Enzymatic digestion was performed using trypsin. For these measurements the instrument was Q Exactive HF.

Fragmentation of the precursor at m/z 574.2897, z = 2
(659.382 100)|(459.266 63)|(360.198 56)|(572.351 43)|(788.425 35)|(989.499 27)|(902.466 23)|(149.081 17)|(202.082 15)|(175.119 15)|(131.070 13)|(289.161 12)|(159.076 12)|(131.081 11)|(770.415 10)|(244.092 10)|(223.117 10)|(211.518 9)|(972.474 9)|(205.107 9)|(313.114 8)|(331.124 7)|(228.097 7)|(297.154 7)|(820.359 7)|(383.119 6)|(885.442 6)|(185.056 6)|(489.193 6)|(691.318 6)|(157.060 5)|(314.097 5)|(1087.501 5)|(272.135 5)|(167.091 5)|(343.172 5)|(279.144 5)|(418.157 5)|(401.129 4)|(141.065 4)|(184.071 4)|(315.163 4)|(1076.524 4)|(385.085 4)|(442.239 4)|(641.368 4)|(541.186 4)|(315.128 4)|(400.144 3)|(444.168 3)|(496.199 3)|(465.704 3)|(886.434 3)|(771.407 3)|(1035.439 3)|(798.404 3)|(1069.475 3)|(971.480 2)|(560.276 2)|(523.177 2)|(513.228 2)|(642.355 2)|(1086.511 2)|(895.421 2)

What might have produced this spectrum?
ASSNESLVANR (secure, 99%)

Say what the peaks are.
{"131.08": "a2", "141.07": "b2-H2O", "159.08": "b2", "175.12": "y1", "184.07": "int(SN-H2O)", "202.08": "int(SN)", "228.10": "b3-H2O", "244.09": "int(NE)", "272.14": "y2-NH3", "289.16": "y2", "313.11": "int(SNE-H2O)", "331.12": "int(SNE)", "343.17": "y3-NH3", "360.20": "y3", "418.16": "int(SSNE)", "442.24": "y4-NH3", "459.27": "y4", "489.19": "b5", "572.35": "y5", "641.37": "y6-H2O", "642.36": "y6-NH3", "659.38": "y6", "770.42": "y7-H2O", "788.43": "y7", "885.44": "y8-NH3", "902.47": "y8", "971.48": "y9-H2O", "972.47": "y9-NH3", "989.50": "y9", "1076.52": "y10"}

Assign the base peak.
m/z: 659.382 | Ion: y6 | Description: the last 6 residues (SLVANR), charge 1+

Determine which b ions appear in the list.
b2 and b5.

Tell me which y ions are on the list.
y1, y2, y3, y4, y5, y6, y7, y8, y9 and y10.

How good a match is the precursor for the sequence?
The m/z calculates to 574.2887, so the error is +1.7 ppm.